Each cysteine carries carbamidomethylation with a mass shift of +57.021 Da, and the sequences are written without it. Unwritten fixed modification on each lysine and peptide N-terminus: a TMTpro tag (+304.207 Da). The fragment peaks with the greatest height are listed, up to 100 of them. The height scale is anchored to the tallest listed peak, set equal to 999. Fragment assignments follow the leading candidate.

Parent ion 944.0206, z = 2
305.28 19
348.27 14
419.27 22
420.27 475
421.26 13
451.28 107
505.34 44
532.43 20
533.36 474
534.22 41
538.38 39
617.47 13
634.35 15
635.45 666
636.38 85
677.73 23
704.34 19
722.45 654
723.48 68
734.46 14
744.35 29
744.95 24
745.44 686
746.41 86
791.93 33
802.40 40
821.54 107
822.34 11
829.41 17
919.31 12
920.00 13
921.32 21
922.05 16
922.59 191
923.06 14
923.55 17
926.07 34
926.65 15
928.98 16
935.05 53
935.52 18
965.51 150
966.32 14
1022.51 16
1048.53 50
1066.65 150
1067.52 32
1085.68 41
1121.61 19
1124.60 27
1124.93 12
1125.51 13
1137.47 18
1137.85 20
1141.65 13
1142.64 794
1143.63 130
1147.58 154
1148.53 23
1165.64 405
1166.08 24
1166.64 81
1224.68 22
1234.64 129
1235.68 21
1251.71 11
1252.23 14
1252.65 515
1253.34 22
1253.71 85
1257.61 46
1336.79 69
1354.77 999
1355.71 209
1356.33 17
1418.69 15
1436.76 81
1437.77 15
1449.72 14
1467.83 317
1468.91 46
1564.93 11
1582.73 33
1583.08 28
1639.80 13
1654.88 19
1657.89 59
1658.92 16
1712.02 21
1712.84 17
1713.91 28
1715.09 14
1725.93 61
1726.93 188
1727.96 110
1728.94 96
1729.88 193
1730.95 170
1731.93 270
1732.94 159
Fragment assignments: 451.28 y1, 538.38 y2, 635.45 y3, 722.45 y4, 821.54 y5, 922.59 y6, 1085.68 y7, 1142.64 y8, 1257.61 y9, 1354.77 y10, 1467.83 y11, 420.27 b1, 533.36 b2, 745.44 b4, 802.40 b5, 965.51 b6, 1066.65 b7, 1165.64 b8, 1252.65 b9, 1436.76 b11, 1124.60 y8-H2O, 1336.79 y10-H2O, 1048.53 b7-H2O, 1147.58 b8-H2O, 1234.64 b9-H2O, 505.34 a2, 1224.68 a9, 935.05 p-H2O++, 421.26 b1 iso1, 534.22 b2 iso1, 636.38 y3 iso1, 723.48 y4 iso1, 746.41 b4 iso1, 966.32 b6 iso1, 1067.52 b7 iso1, 1143.63 y8 iso1, 1148.53 b8-H2O iso1, 1355.71 y10 iso1, 1437.77 b11 iso1, 1468.91 y11 iso1
Rank 1: DIPDGYTVSPSK
Probability correct: 99%
Modified residues: only the fixed ones; Elemental formula: C72[13C]14H137N15[15N]4O27; Calculated monoisotopic mass: 1886.0282 Da; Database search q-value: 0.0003; Source protein: ATP-dependent zinc metalloprotease FtsH (ftsH, A0A291QCN8); Precursor neutral mass: 1886.027 Da; Stretches of unproven order: none

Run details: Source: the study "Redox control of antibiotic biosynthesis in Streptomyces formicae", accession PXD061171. Taxonomy: Streptomyces formicae. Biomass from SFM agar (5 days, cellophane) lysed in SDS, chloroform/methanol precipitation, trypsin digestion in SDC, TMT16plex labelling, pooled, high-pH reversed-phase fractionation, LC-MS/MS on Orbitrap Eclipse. Experimental condition: material: whole-cell biomass; medium: SFM agar; time: 5 days growth. The proteins underwent trypsin digestion. Acquired on Orbitrap Eclipse with CID. Low-resolution MS/MS; allow 0.5 m/z on fragment masses.